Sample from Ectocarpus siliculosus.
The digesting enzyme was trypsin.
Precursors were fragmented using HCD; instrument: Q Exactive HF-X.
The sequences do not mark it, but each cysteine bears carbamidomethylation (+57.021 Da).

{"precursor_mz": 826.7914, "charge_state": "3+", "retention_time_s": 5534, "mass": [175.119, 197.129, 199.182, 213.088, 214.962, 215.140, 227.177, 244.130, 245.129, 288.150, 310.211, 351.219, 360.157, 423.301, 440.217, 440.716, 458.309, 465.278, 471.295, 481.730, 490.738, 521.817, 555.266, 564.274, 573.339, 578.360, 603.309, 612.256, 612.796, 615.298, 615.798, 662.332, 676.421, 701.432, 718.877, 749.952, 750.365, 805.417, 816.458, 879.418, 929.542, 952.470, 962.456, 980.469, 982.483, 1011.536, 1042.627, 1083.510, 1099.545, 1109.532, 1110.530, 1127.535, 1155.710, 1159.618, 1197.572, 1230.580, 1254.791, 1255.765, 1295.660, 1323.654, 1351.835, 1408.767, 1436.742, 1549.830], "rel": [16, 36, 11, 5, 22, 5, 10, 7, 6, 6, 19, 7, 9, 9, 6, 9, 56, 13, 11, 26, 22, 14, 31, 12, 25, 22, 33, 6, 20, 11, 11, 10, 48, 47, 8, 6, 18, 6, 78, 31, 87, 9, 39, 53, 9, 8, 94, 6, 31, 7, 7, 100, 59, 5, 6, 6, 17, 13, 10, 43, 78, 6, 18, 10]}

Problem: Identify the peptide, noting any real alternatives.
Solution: RMPAFFETFPVILIDKDGIIR, probability 0.99

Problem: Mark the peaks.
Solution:
* 175.119 = y1
* 458.309 = y4
* 573.339 = y5
* 701.432 = y6
* 351.219 = y6(2+)
* 816.458 = y7
* 929.542 = y8
* 465.278 = y8(2+)
* 1042.627 = y9
* 521.817 = y9(2+)
* 1155.710 = y10
* 578.360 = y10(2+)
* 1254.791 = y11
* 1351.835 = y12
* 676.421 = y12(2+)
* 749.952 = y13(2+)
* 288.150 = b2
* 603.309 = b5
* 879.418 = b7
* 440.217 = b7(2+)
* 980.469 = b8
* 490.738 = b8(2+)
* 1127.535 = b9
* 564.274 = b9(2+)
* 612.796 = b10(2+)
* 1323.654 = b11
* 662.332 = b11(2+)
* 1436.742 = b12
* 718.877 = b12(2+)
* 1549.830 = b13
* 962.456 = b8-18
* 481.730 = b8-18(2+)
* 1109.532 = b9-18
* 555.266 = b9-18(2+)
* 952.470 = a8
* 1099.545 = a9
* 1295.660 = a11
* 197.129 = int. PV
* 199.182 = int. IL-28
* 227.177 = int. IL
* 244.130 = int. DK
* 245.129 = int. FP
* 310.211 = int. PVI
* 1110.530 = b9-18 iso1

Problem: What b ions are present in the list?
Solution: b2, b5, b7, b8, b9, b10, b11, b12 and b13.

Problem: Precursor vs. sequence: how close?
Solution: The error is +0.8 ppm relative to the theoretical m/z of 826.7908.

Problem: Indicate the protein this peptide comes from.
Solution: Photosystem II CP47 reaction center protein (psbB, D1J718), residues 359 to 379.

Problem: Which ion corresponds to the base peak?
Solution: The signal at m/z 1127.535 is annotated b9: the first 9 residues (RMPAFFETF), charge 1+.